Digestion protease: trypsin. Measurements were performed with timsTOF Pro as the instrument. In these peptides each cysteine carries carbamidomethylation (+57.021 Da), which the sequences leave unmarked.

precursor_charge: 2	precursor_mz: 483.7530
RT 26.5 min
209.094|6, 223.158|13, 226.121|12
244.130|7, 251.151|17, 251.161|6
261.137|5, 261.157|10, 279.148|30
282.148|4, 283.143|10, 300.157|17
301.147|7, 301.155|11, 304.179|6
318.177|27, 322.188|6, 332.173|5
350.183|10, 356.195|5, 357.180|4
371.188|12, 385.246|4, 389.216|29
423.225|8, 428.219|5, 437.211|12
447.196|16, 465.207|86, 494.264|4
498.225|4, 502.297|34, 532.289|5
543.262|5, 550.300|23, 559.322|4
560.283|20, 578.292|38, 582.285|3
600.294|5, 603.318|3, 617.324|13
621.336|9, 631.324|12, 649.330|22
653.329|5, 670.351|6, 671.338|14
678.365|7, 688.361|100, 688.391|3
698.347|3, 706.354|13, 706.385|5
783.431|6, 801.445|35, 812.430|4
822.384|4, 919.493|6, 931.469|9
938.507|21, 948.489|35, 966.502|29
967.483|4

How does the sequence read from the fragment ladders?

The precursor, m/z 483.7530 with charge state 2+, has neutral mass 965.491 Da.

From a start of water plus a proton (19.018), the y ions read from the C-terminal end:
y2 261.157: +242.139 = perhaps E + L/I, or K + N (order unknown)
y3 318.177: +57.020 = G
y4 389.216: +71.039 = A
y5 502.297: +113.081 = L/I
y6 617.324: +115.027 = D
y7 688.361: +71.037 = A
y8 801.445: +113.084 = L/I
What remains between the final y ion and the whole peptide (MH+)? 165.05 = H with the terminal +27.99

b series, read from the N-terminus, starting from a proton (1.007):
b(n) 279.148: +278.141 = an open gap
b(n) 350.183: +71.035 = A
b(n) 465.207: +115.024 = D
b(n) 578.292: +113.085 = L/I
b(n) 649.330: +71.038 = A
b(n) 706.354: +57.024 = G
Delta (MH+ - H2O - last b): 242.13 = perhaps E + L/I, or K + N (order unknown)

These singly charged ions give only part of the sequence: (+27.99)-HLADLAG(242.139 Da). Read L as L or I.

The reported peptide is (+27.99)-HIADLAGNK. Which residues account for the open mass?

- NK: calculated 242.138, observed 242.139
Whole peptide: calculated 965.493 Da, measured 965.491.

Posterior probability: 0.90
Explained peaks:
688.361  y7
465.207  b4
578.292  b5
801.445  y8
502.297  y5
279.148  b2
966.502  parent
389.216  y4
318.177  y3
550.300  a5
649.330  b6
560.283  b5-18
251.151  a2
300.157  y6-18^2+
447.196  b4-18
671.338  y7-17
617.324  y6
706.354  b7
437.211  a4
631.324  b6-18
261.157  y2
350.183  b3
621.336  a6
301.147  y3-17
244.130  y2-17
322.188  a3
783.431  y8-18
670.351  y7-18
332.173  b3-18
356.195  internal LAGN
261.137  b2-18
600.294  y6-17
357.180  internal DLAG